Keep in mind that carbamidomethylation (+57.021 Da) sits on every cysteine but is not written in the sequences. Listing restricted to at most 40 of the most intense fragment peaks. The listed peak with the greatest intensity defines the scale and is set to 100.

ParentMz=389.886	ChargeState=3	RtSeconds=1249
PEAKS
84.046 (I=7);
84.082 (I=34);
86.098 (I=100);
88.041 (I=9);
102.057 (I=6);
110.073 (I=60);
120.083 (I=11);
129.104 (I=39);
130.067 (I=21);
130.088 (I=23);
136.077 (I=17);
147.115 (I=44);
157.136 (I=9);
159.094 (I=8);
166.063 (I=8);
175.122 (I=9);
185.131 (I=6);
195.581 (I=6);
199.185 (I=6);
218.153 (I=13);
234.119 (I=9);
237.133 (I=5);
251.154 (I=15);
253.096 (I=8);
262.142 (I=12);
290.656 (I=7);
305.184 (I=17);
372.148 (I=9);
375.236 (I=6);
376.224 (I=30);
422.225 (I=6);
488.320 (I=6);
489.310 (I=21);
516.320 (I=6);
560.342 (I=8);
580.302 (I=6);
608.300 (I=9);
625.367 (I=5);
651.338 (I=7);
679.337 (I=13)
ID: IHGGGWALASAK
Probability: 0.99
Calculated monoisotopic mass: 1166.6196 Da; Matched intensity: 71%; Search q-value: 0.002; Protein match: Neutral cholesterol ester hydrolase 1 (NCEH1, Q6PIU2); Taxon: Homo sapiens; Residues whose order the peaks leave open: I1-H2, G3-W6
Marked peaks:
- 86.098: imm(L/I)
- 110.073: imm(H)
- 147.115: y1
- 129.104: y1-H2O
- 84.082: imm(K-NH3)
- 376.224: y4
- 130.088: y1-NH3
- 489.310: y5
- 305.184: y3
- 251.154: b2
- 679.337: b7
- 218.153: y2
- 157.136: internal AL-CO
- 608.300: b6
- 560.342: y6
- 159.094: imm(W)
- 185.131: internal AL
- 422.225: y9-NH3 2+

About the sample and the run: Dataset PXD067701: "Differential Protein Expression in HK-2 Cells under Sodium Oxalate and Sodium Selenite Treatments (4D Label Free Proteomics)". Source species: Homo sapiens. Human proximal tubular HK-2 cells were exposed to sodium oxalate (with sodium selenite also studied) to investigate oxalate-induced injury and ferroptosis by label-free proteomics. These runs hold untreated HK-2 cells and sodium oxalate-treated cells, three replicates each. The sample: strain: HK-2; material: cells; treatment: sodium oxalate. Digested with trypsin. Note that the data were acquired on Q Exactive with HCD fragmentation.